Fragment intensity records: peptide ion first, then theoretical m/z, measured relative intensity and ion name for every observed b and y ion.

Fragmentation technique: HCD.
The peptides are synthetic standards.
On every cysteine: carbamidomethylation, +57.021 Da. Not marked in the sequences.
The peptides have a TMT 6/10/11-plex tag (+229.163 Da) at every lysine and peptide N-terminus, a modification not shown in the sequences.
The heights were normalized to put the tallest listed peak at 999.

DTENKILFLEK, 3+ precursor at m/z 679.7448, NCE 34
```
345.197 / 360 = b1
376.276 / 480 = y1
446.245 / 80 = b2
505.318 / 360 = y2
523.798 / 639 = b5(2+)
575.287 / 160 = b3
580.340 / 959 = b6(2+)
618.402 / 360 = y3
636.882 / 999 = b7(2+)
674.952 / 80 = y7(2+)
689.330 / 80 = b4
710.416 / 480 = b8(2+)
731.974 / 160 = y8(2+)
765.471 / 440 = y4
766.958 / 200 = b9(2+)
796.495 / 40 = y9(2+)
831.479 / 160 = b10(2+)
847.019 / 200 = y10(2+)
878.555 / 280 = y5
991.639 / 80 = y6
```

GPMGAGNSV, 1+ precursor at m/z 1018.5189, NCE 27
```
287.192 / 360 = b1
384.244 / 100 = b2
504.241 / 70 = y6
515.285 / 899 = b3
572.306 / 589 = b4
635.282 / 20 = y7
643.344 / 999 = b5
700.365 / 450 = b6
732.334 / 839 = y8
814.408 / 869 = b7
901.440 / 729 = b8
```

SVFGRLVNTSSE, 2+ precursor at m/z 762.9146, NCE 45
```
148.060 / 373 = y1
235.092 / 433 = y2
317.202 / 999 = b1
322.124 / 60 = y3
416.271 / 963 = b2
423.172 / 24 = y4
445.276 / 48 = b6(2+)
494.811 / 24 = b7(2+)
537.215 / 12 = y5
551.832 / 72 = b8(2+)
563.339 / 541 = b3
620.361 / 313 = b4
645.872 / 24 = b10(2+)
689.388 / 48 = b11(2+)
776.462 / 48 = b5
905.469 / 12 = y8
962.490 / 48 = y9
1102.657 / 12 = b8
1109.559 / 60 = y10
1208.627 / 36 = y11
```

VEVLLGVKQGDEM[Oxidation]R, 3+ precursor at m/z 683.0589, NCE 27
```
175.119 / 150 = y1
322.154 / 420 = y2
329.239 / 140 = b1
451.197 / 529 = y3
458.281 / 120 = b2
554.785 / 40 = y7(2+)
557.350 / 90 = b3
604.319 / 40 = y8(2+)
632.829 / 100 = y9(2+)
648.936 / 380 = b8(2+)
670.434 / 130 = b4
689.372 / 60 = y10(2+)
712.966 / 170 = b9(2+)
741.476 / 50 = b10(2+)
745.914 / 60 = y11(2+)
783.518 / 70 = b5
795.448 / 70 = y12(2+)
798.990 / 999 = b11(2+)
840.539 / 50 = b6
859.969 / 130 = y13(2+)
863.511 / 500 = b12(2+)
937.029 / 80 = b13(2+)
```

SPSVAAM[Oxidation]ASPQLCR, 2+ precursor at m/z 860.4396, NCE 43
```
175.119 / 400 = y1
317.202 / 999 = b1
335.150 / 110 = y2
414.255 / 20 = b2
448.234 / 100 = y3
501.287 / 320 = b3
576.292 / 20 = y4
600.355 / 310 = b4
673.345 / 350 = y5
742.430 / 230 = b6
760.377 / 110 = y6
831.414 / 200 = y7
889.465 / 30 = b7
960.502 / 10 = b8
1047.534 / 10 = b9
```

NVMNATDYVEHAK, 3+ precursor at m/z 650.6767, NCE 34
```
292.690 / 769 = y3(2+)
344.213 / 90 = b1
357.211 / 250 = y4(2+)
376.276 / 450 = y1
406.745 / 100 = y5(2+)
443.282 / 170 = b2
447.313 / 999 = y2
488.277 / 240 = y6(2+)
545.790 / 40 = y7(2+)
574.322 / 230 = b3
584.372 / 649 = y3
596.314 / 50 = y8(2+)
688.365 / 260 = b4
713.414 / 639 = y4
752.359 / 120 = b11(2+)
754.374 / 40 = y11(2+)
759.402 / 200 = b5
787.877 / 70 = b12(2+)
803.908 / 30 = y12(2+)
812.483 / 150 = y5
860.450 / 100 = b6
975.477 / 759 = b7
1090.573 / 50 = y7
1138.540 / 290 = b8
1237.608 / 110 = b9
1366.651 / 180 = b10
```

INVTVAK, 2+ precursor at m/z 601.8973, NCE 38
```
343.254 / 899 = b1
376.276 / 769 = y1
447.313 / 939 = y2
457.297 / 999 = b2
546.381 / 470 = y3
556.366 / 509 = b3
647.429 / 869 = y4
657.413 / 639 = b4
746.497 / 260 = y5
756.482 / 480 = b5
827.519 / 240 = b6
860.540 / 669 = y6
```

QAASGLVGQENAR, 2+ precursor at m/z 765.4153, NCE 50
```
175.119 / 679 = y1
246.156 / 150 = y2
358.229 / 999 = b1
360.199 / 180 = y3
429.266 / 609 = b2
489.242 / 40 = y4
500.303 / 340 = b3
587.335 / 330 = b4
644.357 / 829 = b5
674.322 / 60 = y6
757.441 / 320 = b6
773.390 / 30 = y7
856.509 / 50 = b7
913.530 / 30 = b8
943.496 / 20 = y9
```

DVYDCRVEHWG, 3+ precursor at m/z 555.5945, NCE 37
```
262.119 / 150 = y2
345.197 / 180 = b1
399.178 / 30 = y3
444.266 / 180 = b2
472.214 / 70 = y7(2+)
519.747 / 230 = b6(2+)
528.220 / 20 = y4
569.282 / 80 = b7(2+)
607.329 / 110 = b3
627.289 / 20 = y5
633.803 / 889 = b8(2+)
702.332 / 589 = b9(2+)
722.356 / 999 = b4
882.386 / 20 = b5
1038.488 / 20 = b6
1266.599 / 80 = b8
```